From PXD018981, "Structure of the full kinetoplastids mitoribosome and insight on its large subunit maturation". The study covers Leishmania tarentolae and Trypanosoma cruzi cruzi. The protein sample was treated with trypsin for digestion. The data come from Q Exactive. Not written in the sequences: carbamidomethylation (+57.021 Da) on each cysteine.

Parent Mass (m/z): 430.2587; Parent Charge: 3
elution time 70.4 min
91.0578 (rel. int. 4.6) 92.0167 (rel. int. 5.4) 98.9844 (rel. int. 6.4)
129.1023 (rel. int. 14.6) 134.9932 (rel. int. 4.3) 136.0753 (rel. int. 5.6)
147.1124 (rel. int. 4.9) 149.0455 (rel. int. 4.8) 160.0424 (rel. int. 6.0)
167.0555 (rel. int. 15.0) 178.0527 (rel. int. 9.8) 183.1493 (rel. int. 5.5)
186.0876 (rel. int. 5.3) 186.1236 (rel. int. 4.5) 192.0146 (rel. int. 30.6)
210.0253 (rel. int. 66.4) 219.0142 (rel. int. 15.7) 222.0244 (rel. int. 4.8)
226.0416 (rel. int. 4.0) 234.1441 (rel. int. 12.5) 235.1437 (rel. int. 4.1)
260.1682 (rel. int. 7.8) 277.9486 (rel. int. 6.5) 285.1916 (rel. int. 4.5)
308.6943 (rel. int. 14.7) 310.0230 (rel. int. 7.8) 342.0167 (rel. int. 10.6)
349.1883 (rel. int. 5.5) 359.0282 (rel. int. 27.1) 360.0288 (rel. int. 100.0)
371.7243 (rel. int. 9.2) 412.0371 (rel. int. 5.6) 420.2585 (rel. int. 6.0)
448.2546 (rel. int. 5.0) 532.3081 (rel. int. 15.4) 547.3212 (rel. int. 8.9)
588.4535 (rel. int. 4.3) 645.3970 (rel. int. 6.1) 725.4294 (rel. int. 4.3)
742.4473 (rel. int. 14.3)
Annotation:
y5: 532.3081
a2: 129.1023
y7: 742.4473
y2: 234.1441
y7++: 371.7243
b5: 547.3212
y6: 645.3970
a4: 420.2585
Y immonium: 136.0753
GKY internal: 349.1883
b4: 448.2546
y1: 147.1124
b3: 285.1916
Putative IDs:
1) VGKYVPLANISK (prob. 0.99)
Matched intensity: 23%; Neutral mass: 1287.754 Da